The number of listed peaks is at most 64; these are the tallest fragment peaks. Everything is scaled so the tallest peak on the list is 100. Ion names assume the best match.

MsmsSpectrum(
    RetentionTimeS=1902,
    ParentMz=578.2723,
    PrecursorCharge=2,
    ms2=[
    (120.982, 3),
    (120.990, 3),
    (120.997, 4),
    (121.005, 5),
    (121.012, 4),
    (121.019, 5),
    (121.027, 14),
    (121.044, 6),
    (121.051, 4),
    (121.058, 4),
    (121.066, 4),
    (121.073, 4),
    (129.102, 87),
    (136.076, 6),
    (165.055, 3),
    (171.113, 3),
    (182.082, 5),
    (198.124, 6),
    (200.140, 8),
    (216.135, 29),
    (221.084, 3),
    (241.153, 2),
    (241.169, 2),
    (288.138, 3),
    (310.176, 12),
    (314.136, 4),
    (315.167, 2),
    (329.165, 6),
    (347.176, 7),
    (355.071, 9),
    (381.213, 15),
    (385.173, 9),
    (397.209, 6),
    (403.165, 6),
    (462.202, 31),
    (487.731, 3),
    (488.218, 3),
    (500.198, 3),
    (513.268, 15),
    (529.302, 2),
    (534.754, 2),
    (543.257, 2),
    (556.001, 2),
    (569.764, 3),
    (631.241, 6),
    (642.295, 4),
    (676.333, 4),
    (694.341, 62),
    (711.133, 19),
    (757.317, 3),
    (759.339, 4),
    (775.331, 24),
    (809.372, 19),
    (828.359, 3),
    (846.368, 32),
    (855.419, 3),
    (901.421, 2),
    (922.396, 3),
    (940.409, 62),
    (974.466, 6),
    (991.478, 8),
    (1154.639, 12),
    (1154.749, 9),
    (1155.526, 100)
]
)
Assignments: imm(Y) 136.076; y1 182.082; b2-H2O 198.124; internal-AK 200.140; b2 216.135; y2 310.176; internal-DPT 314.136; internal-DAK 315.167; b3-H2O 329.165; b3 347.176; y3 381.213; internal-PTDA 385.173; b4 462.202; b9++ 487.731; internal-PTDAK 513.268; y9++ 534.754; precursor-NH3++ 569.764; b6-H2O 642.295; y6-H2O 676.333; y6 694.341; b7-H2O 757.317; b7 775.331; y7 809.372; b8-H2O 828.359; b8 846.368; y8-H2O 922.396; y8 940.409; b9 974.466
Top candidate: SKMDPTDAKY
Reliability: firm
Monoisotopic mass: 1154.5278 Da
Precursor mass error: +2.0 ppm
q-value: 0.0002
Neutral mass: 1154.530 Da

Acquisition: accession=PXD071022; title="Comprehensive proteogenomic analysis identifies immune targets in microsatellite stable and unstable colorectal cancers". The sample is from Homo sapiens. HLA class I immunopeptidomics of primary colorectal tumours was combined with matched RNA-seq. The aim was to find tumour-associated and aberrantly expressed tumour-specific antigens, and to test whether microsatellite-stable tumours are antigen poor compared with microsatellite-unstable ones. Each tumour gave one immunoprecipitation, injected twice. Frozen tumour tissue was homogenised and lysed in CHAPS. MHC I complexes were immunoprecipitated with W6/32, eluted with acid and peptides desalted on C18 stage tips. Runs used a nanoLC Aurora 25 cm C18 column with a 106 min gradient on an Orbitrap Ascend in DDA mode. Undigested sample; no protease applied. Mass spectrometer: Orbitrap Ascend.